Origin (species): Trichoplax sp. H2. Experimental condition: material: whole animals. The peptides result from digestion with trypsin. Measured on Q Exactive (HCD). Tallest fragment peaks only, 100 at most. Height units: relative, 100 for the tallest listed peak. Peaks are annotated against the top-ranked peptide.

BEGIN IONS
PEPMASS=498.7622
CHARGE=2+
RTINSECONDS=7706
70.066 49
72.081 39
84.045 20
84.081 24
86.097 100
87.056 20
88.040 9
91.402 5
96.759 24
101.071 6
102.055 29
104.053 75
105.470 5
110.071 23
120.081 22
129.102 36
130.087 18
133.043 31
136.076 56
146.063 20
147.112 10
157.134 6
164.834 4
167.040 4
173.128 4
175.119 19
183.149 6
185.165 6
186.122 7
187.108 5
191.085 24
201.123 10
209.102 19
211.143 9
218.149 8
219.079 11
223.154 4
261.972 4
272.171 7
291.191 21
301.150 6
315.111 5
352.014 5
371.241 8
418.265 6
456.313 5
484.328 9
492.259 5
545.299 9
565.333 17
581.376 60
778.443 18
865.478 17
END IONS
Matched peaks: y1 +K 147.11; y2 +A 218.15; y4 +TV 418.27; y5 +F 565.33; y7 +NV 778.44; y8 +S 865.48; b2 +MS 219.08; y1-18 129.10; y1-17 130.09; y2-17 201.12; b3-18 315.11; a2 191.09; SNV internal 301.15; immonium V 72.08; immonium K-17 84.08; immonium N 87.06; immonium M 104.05; immonium F 120.08
Sequences that fit:
1. MSNVFTVAK [99%]
Mods: none | Elemental formula: C44H73N11O13S | Monoisotopic mass: 995.5110 Da | Mass error: -1.2 ppm | Matched intensity: 38% | Precursor neutral mass: 995.510 Da